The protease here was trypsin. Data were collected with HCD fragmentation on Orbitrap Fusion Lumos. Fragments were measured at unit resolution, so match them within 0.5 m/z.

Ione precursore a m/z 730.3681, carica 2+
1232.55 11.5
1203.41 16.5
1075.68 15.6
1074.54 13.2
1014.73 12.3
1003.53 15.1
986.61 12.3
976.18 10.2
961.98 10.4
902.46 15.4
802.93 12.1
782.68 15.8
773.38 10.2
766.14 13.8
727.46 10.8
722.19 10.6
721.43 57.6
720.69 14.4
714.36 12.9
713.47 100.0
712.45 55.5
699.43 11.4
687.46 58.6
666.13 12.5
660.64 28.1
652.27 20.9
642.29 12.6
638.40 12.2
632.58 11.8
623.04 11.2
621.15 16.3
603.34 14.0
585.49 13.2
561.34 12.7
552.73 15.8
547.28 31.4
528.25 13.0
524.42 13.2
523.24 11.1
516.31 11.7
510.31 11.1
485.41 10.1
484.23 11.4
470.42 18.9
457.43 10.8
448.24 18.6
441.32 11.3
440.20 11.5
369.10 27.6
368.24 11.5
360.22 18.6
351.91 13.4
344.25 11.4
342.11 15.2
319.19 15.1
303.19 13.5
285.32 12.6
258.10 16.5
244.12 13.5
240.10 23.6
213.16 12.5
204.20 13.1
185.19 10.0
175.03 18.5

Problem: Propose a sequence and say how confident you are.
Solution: QQEATEIIVEDGK, 0.99

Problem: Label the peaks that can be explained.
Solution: 204.20 -> y2 | 240.10 -> b2-NH3 | 319.19 -> y3 | 368.24 -> b3-H2O | 369.10 -> b3-NH3 | 440.20 -> b4-NH3 | 448.24 -> y4 | 547.28 -> y5 | 687.46 -> b6 | 721.43 -> precursor-H2O(2+) | 773.38 -> y7 | 902.46 -> y8 | 1003.53 -> y9 | 1074.54 -> y10

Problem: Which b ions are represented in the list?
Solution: b6.